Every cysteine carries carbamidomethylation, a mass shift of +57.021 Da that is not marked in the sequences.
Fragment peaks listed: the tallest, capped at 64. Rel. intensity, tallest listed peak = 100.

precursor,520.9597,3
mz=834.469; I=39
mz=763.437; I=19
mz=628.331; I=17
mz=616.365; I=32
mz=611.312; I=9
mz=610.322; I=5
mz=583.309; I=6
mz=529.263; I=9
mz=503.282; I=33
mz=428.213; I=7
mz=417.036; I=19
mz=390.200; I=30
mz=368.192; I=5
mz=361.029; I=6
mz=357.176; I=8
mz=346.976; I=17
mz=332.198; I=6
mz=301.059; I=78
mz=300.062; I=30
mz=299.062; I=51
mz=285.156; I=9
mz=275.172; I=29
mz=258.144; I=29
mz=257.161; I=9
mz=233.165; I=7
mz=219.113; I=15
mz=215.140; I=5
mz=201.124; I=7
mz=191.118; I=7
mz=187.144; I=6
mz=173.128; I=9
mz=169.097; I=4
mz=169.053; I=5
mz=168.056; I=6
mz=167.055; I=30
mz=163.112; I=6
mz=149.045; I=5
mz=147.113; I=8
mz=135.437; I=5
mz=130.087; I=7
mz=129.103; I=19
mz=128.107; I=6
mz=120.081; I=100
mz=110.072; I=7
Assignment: VTLENAVAFLLDQK, probability 0.99
Mods: none
Calculated monoisotopic mass: 1559.8559 Da
Precursor mass error: +0.9 ppm
Explained intensity: 61%
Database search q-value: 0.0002
Species: Myxococcus xanthus
Neutral mass: 1559.857 Da
Order not fixed by the main ion series: V1-T2, L3-A6
Peak annotations: y1 147.113 | y2 275.172 | y3 390.200 | y4 503.282 | y5 616.365 | y6 763.437 | y7 834.469 | b2 201.124 | b6 628.331 | y1-H2O 129.103 | y1-NH3 130.087 | y2-H2O 257.161 | y2-NH3 258.144 | b6-H2O 610.322 | b6-NH3 611.312 | a2 173.128 | internal-TL-CO 187.144 | internal-AF-CO 191.118 | internal-TL 215.140 | internal-AF 219.113 | internal-NAV 285.156 | internal-AFL 332.198 | internal-LEN 357.176 | internal-LENA 428.213 | imm(F) 120.081

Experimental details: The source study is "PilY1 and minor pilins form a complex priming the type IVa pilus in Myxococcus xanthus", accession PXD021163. The specimen is from Myxococcus xanthus DK 1622. Experimental condition: strain: DK1622 derivative. The peptides come from proteins digested with trypsin. Data were collected on Q Exactive.